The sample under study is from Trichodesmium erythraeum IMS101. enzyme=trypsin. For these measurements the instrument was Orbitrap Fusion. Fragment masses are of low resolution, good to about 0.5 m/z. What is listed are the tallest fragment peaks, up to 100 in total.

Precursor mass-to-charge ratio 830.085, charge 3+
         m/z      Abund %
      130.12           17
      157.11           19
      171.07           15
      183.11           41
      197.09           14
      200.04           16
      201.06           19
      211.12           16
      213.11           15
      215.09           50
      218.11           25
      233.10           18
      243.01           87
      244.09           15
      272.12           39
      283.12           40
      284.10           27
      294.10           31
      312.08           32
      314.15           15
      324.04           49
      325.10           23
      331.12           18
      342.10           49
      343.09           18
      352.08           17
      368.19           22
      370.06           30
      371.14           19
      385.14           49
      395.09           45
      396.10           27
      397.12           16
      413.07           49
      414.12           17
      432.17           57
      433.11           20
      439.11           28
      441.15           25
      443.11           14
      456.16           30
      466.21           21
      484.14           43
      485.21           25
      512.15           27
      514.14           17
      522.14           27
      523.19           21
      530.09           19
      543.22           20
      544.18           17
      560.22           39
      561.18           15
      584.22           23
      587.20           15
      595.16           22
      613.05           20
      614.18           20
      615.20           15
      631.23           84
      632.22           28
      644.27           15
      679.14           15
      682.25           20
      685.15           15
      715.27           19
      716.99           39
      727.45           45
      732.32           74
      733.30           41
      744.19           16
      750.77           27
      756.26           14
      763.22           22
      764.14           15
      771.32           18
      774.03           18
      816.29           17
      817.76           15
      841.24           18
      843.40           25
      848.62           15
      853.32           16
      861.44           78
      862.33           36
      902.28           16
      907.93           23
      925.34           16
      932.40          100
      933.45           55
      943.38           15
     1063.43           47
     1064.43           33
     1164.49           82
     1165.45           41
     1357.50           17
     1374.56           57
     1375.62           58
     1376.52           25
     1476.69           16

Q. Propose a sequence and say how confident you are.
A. ELVAAPANSC(cam)TPITMAETAQTLAK (99%)

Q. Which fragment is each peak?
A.
mz,ion
218.11,y(2)
331.12,y(3)
432.17,y(4)
560.22,y(5)
631.23,y(6)
732.32,y(7)
861.44,y(8)
932.40,y(9)
1063.43,y(10)
1164.49,y(11)
1374.56,y(13)
243.01,b(2)
342.10,b(3)
413.07,b(4)
484.14,b(5)
853.32,b(9)
200.04,y(2)-H2O
201.06,y(2)-NH3
543.22,y(5)-NH3
715.27,y(7)-NH3
843.40,y(8)-H2O
324.04,b(3)-H2O
395.09,b(4)-H2O
466.21,b(5)-H2O
215.09,a(2)
456.16,a(5)
314.15,a(3) or y(3)-NH3
433.11,y(4) M+1
561.18,y(5) M+1
632.22,y(6) M+1
733.30,y(7) M+1
862.33,y(8) M+1
933.45,y(9) M+1
1064.43,y(10) M+1
1165.45,y(11) M+1
1375.62,y(13) M+1

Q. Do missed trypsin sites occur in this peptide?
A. It has none.

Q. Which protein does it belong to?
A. Probable cytosol aminopeptidase (pepA, Q11A96), residues 188 to 211.